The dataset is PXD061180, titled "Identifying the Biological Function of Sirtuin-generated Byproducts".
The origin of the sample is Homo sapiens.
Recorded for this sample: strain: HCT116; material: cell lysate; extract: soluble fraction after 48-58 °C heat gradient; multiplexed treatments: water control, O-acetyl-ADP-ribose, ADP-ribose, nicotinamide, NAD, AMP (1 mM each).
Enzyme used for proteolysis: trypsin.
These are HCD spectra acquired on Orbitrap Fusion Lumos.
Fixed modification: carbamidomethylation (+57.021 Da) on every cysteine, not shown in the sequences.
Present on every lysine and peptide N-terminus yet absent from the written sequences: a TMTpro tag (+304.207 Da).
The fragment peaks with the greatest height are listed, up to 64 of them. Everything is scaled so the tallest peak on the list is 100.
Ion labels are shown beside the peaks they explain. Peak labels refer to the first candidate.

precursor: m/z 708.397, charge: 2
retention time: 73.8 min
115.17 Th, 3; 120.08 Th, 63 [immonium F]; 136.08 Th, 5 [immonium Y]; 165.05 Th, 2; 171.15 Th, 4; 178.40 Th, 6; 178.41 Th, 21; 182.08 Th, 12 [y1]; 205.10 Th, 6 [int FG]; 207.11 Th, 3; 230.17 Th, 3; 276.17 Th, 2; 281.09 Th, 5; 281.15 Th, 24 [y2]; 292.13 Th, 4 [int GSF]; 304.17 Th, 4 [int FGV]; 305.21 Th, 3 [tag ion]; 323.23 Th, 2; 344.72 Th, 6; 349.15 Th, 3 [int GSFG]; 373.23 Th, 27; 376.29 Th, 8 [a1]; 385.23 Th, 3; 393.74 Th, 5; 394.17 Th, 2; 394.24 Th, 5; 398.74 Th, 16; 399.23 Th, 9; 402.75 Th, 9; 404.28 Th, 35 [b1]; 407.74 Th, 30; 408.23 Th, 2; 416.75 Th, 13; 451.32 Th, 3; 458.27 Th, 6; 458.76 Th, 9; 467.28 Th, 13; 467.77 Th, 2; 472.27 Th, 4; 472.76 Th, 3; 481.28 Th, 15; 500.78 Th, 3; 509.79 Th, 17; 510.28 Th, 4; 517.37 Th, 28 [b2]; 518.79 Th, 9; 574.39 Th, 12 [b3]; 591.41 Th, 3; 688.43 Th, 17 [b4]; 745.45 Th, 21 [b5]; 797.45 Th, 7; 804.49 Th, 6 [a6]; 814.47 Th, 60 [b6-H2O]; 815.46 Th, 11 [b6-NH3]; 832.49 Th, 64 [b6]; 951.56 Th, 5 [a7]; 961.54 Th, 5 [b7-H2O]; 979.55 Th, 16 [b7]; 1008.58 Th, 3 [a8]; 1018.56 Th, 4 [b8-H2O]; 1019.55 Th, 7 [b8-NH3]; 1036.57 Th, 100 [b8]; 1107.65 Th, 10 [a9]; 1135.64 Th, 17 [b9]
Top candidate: VIGNGSFGVVY, probability 0.99
Mods: only the fixed ones | Molecular formula: C60[13C]7H103N13[15N]2O18 | Theoretical neutral mass: 1414.7781 Da | Matched intensity: 67% | Precursor neutral mass: 1414.779 Da | Specificity: one end was not made by the enzyme | Stretches of unproven order: none